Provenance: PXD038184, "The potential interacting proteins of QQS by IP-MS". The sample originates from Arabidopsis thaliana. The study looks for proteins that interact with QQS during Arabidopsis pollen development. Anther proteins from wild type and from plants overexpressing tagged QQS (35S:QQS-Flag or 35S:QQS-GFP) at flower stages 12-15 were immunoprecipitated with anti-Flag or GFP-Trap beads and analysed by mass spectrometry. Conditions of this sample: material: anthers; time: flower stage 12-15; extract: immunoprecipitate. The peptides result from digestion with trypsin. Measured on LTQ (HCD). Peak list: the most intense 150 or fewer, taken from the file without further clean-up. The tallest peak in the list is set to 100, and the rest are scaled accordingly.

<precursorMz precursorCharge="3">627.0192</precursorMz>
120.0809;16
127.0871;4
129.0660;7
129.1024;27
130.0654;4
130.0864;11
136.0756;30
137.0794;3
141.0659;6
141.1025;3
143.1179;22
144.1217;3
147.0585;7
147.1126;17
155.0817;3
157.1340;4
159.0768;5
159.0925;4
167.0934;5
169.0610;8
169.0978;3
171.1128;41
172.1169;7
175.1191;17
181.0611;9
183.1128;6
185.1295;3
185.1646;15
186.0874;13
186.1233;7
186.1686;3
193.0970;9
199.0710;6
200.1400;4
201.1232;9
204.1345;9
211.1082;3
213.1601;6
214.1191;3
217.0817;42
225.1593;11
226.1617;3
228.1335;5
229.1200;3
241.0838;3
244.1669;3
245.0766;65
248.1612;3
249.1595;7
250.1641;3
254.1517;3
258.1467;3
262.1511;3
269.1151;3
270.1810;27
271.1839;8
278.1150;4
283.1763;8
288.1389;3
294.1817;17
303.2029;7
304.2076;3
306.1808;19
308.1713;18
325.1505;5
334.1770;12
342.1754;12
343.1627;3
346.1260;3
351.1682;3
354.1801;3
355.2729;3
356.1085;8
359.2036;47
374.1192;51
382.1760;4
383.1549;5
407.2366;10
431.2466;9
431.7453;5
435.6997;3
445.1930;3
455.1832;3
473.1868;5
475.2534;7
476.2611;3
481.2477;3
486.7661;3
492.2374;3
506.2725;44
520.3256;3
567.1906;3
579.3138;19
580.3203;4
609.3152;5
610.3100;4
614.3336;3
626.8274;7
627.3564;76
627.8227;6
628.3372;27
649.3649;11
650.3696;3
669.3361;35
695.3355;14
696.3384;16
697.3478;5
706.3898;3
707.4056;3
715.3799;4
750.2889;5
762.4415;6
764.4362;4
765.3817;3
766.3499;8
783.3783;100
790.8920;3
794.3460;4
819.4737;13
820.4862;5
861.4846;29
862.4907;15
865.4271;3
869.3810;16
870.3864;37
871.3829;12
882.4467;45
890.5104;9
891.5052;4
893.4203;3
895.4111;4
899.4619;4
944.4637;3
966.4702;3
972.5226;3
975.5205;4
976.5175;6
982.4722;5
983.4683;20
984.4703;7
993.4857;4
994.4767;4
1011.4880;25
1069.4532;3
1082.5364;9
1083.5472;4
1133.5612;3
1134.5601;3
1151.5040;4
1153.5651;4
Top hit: (+57.02)-LHVIELGAQPGKPSFTK
How sure: about even, 55%
Next best: LH(+57.02)VIELGAQPGKPSFTK (less likely, 30%)
Localization is not certain.
Precursor neutral mass: 1878.036 Da
Annotation, taking the likeliest candidate:
- immonium F, 120.0809
- y1-H2O, 129.1024
- y1-NH3, 130.0864
- a1, 143.1179
- a1 13C, 144.1217
- y1, 147.1126
- b1, 171.1128
- b1 13C, 172.1169
- y2, 248.1612
- b2, 308.1713
- b3, 407.2366
- y8(2+), 431.2466
- y8(2+) 13C, 431.7453
- y9-NH3(2+), 486.7661
- b4, 520.3256
- y5, 579.3138
- y5 13C, 580.3203
- b5, 649.3649
- b5 13C, 650.3696
- y6, 707.4056
- y7, 764.4362
- b7, 819.4737
- y8, 861.4846
- y8 13C, 862.4907
- b8, 890.5104
- y9-NH3, 972.5226